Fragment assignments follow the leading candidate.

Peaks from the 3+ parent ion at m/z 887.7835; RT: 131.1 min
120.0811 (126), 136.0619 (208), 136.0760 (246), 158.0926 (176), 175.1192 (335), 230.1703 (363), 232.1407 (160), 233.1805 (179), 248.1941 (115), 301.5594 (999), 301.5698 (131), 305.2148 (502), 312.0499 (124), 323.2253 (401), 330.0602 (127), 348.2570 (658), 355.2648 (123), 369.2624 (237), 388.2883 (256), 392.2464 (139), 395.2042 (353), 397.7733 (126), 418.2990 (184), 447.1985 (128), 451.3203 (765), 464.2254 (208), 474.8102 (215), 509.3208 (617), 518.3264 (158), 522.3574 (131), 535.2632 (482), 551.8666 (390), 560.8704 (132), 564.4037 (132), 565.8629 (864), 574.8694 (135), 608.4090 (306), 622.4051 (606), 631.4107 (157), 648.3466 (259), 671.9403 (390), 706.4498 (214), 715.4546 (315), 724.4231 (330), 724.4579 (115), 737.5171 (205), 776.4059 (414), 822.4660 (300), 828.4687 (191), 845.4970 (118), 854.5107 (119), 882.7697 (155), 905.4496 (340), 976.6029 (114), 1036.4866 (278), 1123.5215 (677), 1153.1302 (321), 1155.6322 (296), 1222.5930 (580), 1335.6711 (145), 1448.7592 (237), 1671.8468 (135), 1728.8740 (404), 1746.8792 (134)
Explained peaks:
y1 +R: 175.12
y2 +G: 232.14
y3 +Y: 395.20
b1 +[TMTpro]-K[TMTpro]: 737.52
b1²⁺: 369.26
b2²⁺ +G: 397.77
b4²⁺ +PG: 474.81
y1-NH3: 158.09
y4-H3PO4: 464.23
y5-H3PO4: 535.26
y6-H3PO4: 648.35
y7-H3PO4: 776.41
y8-H3PO4: 905.45
y9-H3PO4: 1036.49
y10-H3PO4: 1123.52
y11-H3PO4: 1222.59
y12-H3PO4: 1335.67
y13-H3PO4: 1448.76
b5-H3PO4²⁺: 509.32
b6-H3PO4²⁺: 565.86
b7-H3PO4²⁺: 622.41
b8-H3PO4²⁺: 671.94
b9-H3PO4²⁺: 715.45
b11-H3PO4²⁺: 845.50
immonium Y: 136.08
intact tag: 305.21
Proposed peptides:
* [TMTpro]-K[TMTpro]GPGS[Phospho]LLVSMEQLAS[Phospho]YGR, 99%
Modified residues: a TMTpro tag on the N-terminus, a TMTpro tag on K1, phosphorylation on S5 and phosphorylation on S15
Formula: C98[13C]14H189N25[15N]4O38P2S
Calculated monoisotopic mass: 2660.3295 Da
Mass error: -0.3 ppm
Species: Mus musculus

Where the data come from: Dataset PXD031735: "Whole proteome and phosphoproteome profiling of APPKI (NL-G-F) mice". The biological material was derived from Mus musculus. Sample details: material: brain. The protease here was trypsin. Tandem mass spectra were obtained on Q Exactive HF by means of HCD fragmentation.